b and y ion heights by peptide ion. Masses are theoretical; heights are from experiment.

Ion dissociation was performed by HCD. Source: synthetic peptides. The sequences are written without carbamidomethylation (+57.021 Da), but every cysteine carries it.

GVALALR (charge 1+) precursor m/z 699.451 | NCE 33
157.097:140 [b2]  175.119:1000 [y1]  228.134:900 [b3]  288.203:120 [y2]
341.218:480 [b4]  359.240:100 [y3]  412.255:610 [b5]  472.324:70 [y4]
525.340:160 [b6]  543.361:50 [y5]

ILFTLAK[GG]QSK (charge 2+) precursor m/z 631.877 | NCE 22
147.113:70 [y1]  227.175:560 [b2]  234.145:90 [y2]  362.203:140 [y3]
374.244:180 [b3]  394.735:20 [y6^2]  445.259:30 [y7^2]  475.292:180 [b4]
518.793:1000 [y8^2]  575.335:260 [y9^2]  588.376:130 [b5]  604.341:280 [y4]
659.413:90 [b6]  675.378:650 [y5]  788.462:310 [y6]  889.510:530 [y7]
901.551:100 [b7]  1029.609:80 [b8]  1036.579:960 [y8]  1116.641:80 [b9]

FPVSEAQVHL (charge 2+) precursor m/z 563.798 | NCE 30
245.128:380 [b2]  269.161:320 [y2]  284.166:20 [y5^2]  344.197:110 [b3]
368.229:60 [y3]  431.229:40 [b4]  441.738:30 [y8^2]  490.264:1000 [y9^2]
496.288:20 [y4]  498.251:170 [b9^2]  560.271:20 [b5]  567.325:130 [y5]
696.367:110 [y6]  759.367:60 [b7]  783.400:720 [y7]  858.436:70 [b8]
882.468:420 [y8]  979.521:90 [y9]

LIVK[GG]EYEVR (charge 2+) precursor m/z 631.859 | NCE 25
175.119:80 [y1]  227.175:370 [b2]  274.187:140 [y2]  326.244:70 [b3]
403.230:60 [y3]  469.241:130 [y6^2]  518.775:1000 [y7^2]  566.293:150 [y4]
568.382:70 [b4]  575.317:180 [y8^2]  695.336:350 [y5]  697.424:50 [b5]
860.488:30 [b6]  937.474:520 [y6]  989.530:60 [b7]  1036.542:660 [y7]
1088.599:60 [b8]

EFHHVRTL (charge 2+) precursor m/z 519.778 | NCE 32
132.102:10 [y1]  233.150:30 [y2]  313.193:200 [y5^2]  381.722:670 [y6^2]
389.251:170 [y3]  403.706:50 [b6^2]  414.177:230 [b3]  454.230:160 [b7^2]
455.256:70 [y7^2]  488.319:410 [y4]  551.236:40 [b4]  625.378:1000 [y5]
650.305:20 [b5]  762.437:220 [y6]

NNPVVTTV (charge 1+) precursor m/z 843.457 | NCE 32
219.134:100 [y2]  229.093:1000 [b2]  320.182:30 [y3]  326.146:880 [b3]
419.250:30 [y4]  425.214:990 [b4]  524.283:310 [b5]  615.371:260 [y6]
625.330:90 [b6]

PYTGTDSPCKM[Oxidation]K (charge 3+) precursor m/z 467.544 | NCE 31
147.113:140 [y1]  261.123:380 [b2]  294.148:150 [y2]  340.167:420 [y5^2]
362.171:110 [b3]  383.683:600 [y6^2]  419.193:50 [b4]  422.243:90 [y3]
441.196:50 [y7^2]  491.720:110 [y8^2]  520.240:410 [b5]  570.755:1000 [y10^2]
582.274:160 [y4]  635.267:340 [b6]  652.286:540 [y11^2]  679.327:430 [y5]
722.299:40 [b7]  766.359:180 [y6]  881.386:90 [y7]  982.433:40 [y8]
1039.455:120 [y9]  1140.502:20 [y10]

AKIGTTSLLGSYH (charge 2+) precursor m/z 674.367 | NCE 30
156.077:750 [y1]  200.139:1000 [b2]  313.223:470 [b3]  319.140:170 [y2]
370.245:70 [b4]  406.172:110 [y3]  463.194:460 [y4]  471.293:60 [b5]
572.340:40 [b6]  574.801:70 [y11^2]  576.278:290 [y5]  638.848:290 [y12^2]
659.372:50 [b7]  689.362:150 [y6]  772.456:50 [b8]  776.394:220 [y7]
877.441:280 [y8]  885.540:80 [b9]  978.489:210 [y9]  1029.594:50 [b11]
1035.510:900 [y10]  1148.595:830 [y11]  1192.657:130 [b12]

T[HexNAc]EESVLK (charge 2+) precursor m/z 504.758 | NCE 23
260.197:520 [y2]  446.297:450 [y4]  575.340:1000 [y5]  704.383:130 [y6]